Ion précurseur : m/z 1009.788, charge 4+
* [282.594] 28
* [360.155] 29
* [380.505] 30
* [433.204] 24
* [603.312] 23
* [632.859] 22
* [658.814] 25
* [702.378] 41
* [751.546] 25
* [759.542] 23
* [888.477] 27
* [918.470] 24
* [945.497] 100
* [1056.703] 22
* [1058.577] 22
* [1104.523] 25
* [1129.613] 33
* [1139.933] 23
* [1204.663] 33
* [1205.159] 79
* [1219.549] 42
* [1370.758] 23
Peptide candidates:
1. LYHLYEVGEDPVLSQPVTVNLEAVLQALGSVVAVEER (prob. 0.90)
PTMs: none
Share of listed intensity explained: 57%
Cleavages seen: 12 of 36
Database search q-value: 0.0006
Protein: Epididymis-specific alpha-mannosidase (MAN2B2, Q9Y2E5)
Stretches of unproven order: L1-V7, G8-E9, V12-V24, L25-Q26, S30-V31, A33-V34, E35-R37
Identified fragments: 433.204 y3 +EER, 603.312 y5 +AV, 702.378 y6 +V, 888.477 y8 +SV, 945.497 y9 +G, 1058.577 y10 +L, 1129.613 y11 +A, 1370.758 y13 +LQ, 918.470 b7, 1104.523 b9 +GE, 1219.549 b10 +D, 658.814 b11^2 +P

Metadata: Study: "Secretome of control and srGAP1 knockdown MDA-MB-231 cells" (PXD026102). Sampled organism(s): Homo sapiens. Conditions of this sample: strain: MDA-MB-231; material: conditioned medium (secretome); health: breast cancer; time: 48 h conditioning. Cleavage enzyme: trypsin. Measurements were performed with Q Exactive HF as the instrument.